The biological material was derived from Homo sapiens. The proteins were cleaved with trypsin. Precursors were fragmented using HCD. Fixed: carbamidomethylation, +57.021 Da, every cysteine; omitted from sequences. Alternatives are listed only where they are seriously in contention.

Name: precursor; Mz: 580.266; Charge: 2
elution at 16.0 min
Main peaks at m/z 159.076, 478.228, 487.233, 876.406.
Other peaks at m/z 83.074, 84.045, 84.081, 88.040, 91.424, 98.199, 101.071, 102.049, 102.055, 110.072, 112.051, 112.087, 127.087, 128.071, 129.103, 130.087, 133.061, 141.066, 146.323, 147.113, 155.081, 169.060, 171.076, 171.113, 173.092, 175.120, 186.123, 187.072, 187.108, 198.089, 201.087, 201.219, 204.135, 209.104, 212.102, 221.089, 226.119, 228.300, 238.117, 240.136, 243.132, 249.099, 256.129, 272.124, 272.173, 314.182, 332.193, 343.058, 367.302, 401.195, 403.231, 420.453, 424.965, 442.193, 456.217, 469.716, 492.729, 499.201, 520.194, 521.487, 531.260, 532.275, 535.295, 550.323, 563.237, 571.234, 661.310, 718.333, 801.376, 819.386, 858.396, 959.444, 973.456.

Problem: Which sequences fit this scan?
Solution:
1) DAPGTGEEAQGK (secure, 99%)

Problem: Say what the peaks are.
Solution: 147.113 y_1+; 204.135 y_2+; 332.193 y_3+; 403.231 y_4+; 532.275 y_5+; 661.310 y_6+; 718.333 y_7+; 819.386 y_8+; 876.406 y_9+; 973.456 y_10+; 487.233 y_10++; 187.072 b_2+; 442.193 b_5+; 129.103 y_1-H2O+; 130.087 y_1-NH3+; 186.123 y_2-H2O+; 187.108 y_2-NH3+; 314.182 y_3-H2O+; 801.376 y_8-H2O+; 401.195 y_8-H2O++; 858.396 y_9-H2O+; 478.228 y_10-H2O++; 169.060 b_2-H2O+; 88.040 a_1+; 159.076 a_2+; 256.129 a_3+; 127.087 int PG-CO; 155.081 int PG; 173.092 int EA-CO; 201.087 int EA; 226.119 int APG; 571.234 int PGTGEE; 84.045 imm(E-H2O); 84.081 imm(K-NH3); 101.071 imm(Q); 102.055 imm(E)

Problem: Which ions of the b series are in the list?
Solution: b2 and b5.

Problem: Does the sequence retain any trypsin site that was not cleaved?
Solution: Zero.

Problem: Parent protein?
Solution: Nesprin-2 (SYNE2, Q8WXH0), residues 287 to 298.

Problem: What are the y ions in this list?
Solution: y1, y2, y3, y4, y5, y6, y7, y8, y9 and y10.